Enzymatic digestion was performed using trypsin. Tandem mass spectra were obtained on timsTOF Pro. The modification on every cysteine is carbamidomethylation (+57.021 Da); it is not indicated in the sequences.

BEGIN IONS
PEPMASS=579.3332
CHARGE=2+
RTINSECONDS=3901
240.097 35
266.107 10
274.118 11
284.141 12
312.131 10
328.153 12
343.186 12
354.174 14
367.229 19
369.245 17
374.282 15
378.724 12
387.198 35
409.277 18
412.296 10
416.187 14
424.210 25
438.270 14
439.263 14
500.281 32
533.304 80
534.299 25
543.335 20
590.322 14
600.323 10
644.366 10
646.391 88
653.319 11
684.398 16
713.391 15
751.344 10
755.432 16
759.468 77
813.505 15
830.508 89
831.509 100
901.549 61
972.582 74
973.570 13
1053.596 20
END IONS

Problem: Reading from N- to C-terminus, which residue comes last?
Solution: That is lysine (K).

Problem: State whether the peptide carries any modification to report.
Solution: No, there is none to report.

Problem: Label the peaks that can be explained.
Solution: y(4) = 533.30, y(5) = 646.39, y(6) = 759.47, y(7) = 830.51, y(8) = 901.55, y(9) = 972.58, b(4) = 328.15, b(3)-NH3 = 240.10, internal LC = 274.12, internal AALL = 369.25

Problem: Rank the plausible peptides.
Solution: NAAAALLCLLK
Match confidence: confident, 99%